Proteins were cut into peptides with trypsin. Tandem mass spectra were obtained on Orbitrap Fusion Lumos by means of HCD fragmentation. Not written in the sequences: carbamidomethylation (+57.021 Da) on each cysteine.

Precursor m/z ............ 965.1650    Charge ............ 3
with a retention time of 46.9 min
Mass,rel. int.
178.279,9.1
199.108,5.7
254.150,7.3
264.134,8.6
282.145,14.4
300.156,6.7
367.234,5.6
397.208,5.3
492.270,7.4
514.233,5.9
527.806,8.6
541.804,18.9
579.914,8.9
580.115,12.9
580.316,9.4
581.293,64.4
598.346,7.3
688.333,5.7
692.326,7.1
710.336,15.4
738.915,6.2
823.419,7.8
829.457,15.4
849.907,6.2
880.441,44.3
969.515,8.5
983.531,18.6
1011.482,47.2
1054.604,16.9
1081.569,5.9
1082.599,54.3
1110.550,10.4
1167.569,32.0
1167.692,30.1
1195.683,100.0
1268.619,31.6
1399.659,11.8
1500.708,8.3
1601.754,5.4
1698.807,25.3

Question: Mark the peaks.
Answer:
| m/z | ion |
|---|---|
| 397.208 | y(3) +SYK |
| 199.108 | y(3)^2+ |
| 581.293 | y(5) +PS |
| 710.336 | y(6) +E |
| 823.419 | y(7) +L |
| 880.441 | y(8) +G |
| 1011.482 | y(9) +M |
| 1110.550 | y(10) +V |
| 1167.569 | y(11) +G |
| 1268.619 | y(12) +T |
| 1399.659 | y(13) +M |
| 1500.708 | y(14) +T |
| 1601.754 | y(15) +T |
| 1698.807 | y(16) +P |
| 849.907 | y(16)^2+ |
| 829.457 | b(7) |
| 983.531 | b(9) +PG |
| 492.270 | b(9)^2+ |
| 1082.599 | b(10) +V |
| 541.804 | b(10)^2+ |
| 1195.683 | b(11) +L |
| 598.346 | b(11)^2+ |
| 282.145 | y(5)-18^2+ |
| 692.326 | y(6)-18 |
| 738.915 | b(14)-18^2+ |
| 1054.604 | a(10) |
| 1167.692 | a(11) |
| 254.150 | int. PGV |
| 300.156 | int. PTT |
| 367.234 | int. PGVL |

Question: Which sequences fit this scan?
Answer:
1) LPTRPTYPGVLPTTMTGVMGLEPSSYK (almost certain, 99%)

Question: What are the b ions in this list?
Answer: b7, b9, b10 and b11.